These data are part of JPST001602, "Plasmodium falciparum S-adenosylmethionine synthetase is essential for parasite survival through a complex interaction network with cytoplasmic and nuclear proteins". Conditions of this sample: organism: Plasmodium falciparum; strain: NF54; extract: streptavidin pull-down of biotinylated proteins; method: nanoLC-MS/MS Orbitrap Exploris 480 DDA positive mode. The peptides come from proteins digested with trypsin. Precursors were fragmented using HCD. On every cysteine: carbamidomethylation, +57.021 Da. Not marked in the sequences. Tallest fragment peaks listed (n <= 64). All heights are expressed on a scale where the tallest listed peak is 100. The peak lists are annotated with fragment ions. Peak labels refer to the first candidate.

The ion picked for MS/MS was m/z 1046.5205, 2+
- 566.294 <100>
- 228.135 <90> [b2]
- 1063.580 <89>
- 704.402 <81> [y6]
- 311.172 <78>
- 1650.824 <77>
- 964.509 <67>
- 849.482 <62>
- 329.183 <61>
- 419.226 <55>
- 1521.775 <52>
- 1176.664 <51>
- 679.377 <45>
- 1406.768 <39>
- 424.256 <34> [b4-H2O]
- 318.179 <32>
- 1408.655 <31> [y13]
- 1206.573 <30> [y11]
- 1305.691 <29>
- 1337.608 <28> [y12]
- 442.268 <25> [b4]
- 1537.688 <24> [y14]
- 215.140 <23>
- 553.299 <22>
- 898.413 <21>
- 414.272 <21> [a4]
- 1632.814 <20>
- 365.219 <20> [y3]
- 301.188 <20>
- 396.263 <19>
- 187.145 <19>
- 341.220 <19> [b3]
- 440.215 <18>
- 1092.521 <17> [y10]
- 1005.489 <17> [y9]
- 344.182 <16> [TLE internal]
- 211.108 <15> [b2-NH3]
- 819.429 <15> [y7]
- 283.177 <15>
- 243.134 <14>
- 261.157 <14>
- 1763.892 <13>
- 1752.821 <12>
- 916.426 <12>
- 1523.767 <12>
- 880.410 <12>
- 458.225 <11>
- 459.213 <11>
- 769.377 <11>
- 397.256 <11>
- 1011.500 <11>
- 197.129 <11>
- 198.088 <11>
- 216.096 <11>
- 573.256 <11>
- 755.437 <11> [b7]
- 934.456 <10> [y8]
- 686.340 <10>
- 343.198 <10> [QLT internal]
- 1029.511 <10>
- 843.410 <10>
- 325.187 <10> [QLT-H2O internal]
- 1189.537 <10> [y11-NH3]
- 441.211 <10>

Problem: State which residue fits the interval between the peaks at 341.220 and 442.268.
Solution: Taking the difference yields 101.048, in agreement with threonine (T), residue mass 101.048.

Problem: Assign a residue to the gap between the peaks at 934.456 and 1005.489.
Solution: The peaks are 71.033 apart, matching alanine (A) with residue mass 71.037.

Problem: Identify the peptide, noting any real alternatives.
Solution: VQLTLEAMNSADDPLEAFK
Posterior probability: 99%